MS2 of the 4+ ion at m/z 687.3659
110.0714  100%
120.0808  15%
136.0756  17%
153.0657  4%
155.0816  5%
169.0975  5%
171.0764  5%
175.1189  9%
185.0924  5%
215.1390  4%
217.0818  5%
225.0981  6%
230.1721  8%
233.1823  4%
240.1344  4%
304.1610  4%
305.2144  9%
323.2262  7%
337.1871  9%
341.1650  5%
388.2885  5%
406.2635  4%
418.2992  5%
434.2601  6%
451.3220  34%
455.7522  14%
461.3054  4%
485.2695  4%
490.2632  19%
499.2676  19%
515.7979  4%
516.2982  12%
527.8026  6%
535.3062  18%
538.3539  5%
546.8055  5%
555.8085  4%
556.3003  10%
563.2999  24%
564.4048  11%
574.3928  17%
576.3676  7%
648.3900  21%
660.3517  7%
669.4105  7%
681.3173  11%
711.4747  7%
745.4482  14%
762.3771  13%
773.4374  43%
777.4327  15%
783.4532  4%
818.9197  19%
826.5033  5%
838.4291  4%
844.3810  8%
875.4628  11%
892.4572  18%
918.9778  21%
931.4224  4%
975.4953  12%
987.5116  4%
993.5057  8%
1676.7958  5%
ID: [+304.2071]-EEPLHSIISSTESVQGSTSK[+304.2071], carrying a sodium ion in place of a proton (+21.982 Da) at an undetermined site
Probability correct: 90%
Other contenders: none found
Protein match: Heat shock protein 75 kDa, mitochondrial (TRAP1, Q12931)
Taxon: Homo sapiens
Identified fragments:
110.07	immonium H
225.10	int. HS
305.21	tag ion
406.26	a(1)
434.26	b(1)
451.32	y(1)
455.75	b(5)^2
490.26	b(6)-H2O^2
499.27	b(6)^2
535.31	a(2)
538.35	y(2)
546.81	b(7)-H2O^2
555.81	b(7)^2
563.30	b(2)
660.35	b(3)
762.38	y(12)^2
773.44	b(4)
783.45	y(5)
818.92	y(13)^2
875.46	y(14)^2
918.98	y(15)^2
987.51	y(16)^2

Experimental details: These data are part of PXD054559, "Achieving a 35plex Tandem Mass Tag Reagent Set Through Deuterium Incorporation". Source species: Homo sapiens. Recorded for this sample: material: cells. Enzyme: trypsin. Spectra were acquired by HCD fragmentation.